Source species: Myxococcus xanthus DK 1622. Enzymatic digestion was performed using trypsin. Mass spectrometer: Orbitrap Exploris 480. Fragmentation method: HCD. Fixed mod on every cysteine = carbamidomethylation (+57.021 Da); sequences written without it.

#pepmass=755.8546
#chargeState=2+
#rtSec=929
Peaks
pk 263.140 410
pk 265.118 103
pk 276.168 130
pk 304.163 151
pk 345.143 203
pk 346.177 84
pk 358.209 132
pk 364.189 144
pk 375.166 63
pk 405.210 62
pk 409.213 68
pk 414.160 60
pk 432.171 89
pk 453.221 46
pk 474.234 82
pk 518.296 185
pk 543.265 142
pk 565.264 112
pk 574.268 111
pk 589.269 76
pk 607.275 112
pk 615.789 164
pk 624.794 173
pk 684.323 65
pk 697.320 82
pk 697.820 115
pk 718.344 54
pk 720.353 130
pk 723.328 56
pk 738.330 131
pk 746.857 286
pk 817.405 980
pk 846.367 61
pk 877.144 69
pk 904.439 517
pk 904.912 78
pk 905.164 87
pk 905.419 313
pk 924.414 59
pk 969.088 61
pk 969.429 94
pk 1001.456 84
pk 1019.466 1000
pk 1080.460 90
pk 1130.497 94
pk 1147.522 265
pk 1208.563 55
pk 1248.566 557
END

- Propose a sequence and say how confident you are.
  VYTQDSPSDLETR (confidence 0.99)

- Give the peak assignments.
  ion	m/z
y9	1019.466
y7	817.405
y11	1248.566
y8	904.439
b2	263.140
prec-H2O 2+	746.857
y10	1147.522
int(TQD)	345.143
y4	518.296
y11 2+	624.794
y11-H2O 2+	615.789
b3	364.189
y6	720.353
y2	276.168
y12-NH3 2+	697.820
y10-H2O 2+	565.264
b5	607.275
y10 2+	574.268
int(YT)	265.118
y10-NH3	1130.497
int(TQDS)	432.171
b3-H2O	346.177
y9-H2O	1001.456
b4-H2O	474.234
y12-H2O 2+	697.320
b5-H2O	589.269
y7 2+	409.213
y3	405.210

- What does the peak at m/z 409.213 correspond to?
  At m/z 409.213: y7 2+, corresponding to the last 7 residues (PSDLETR), charge 2+.

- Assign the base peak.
  m/z 1019.466 is assigned as y9, that is, the last 9 residues (DSPSDLETR), charge 1+.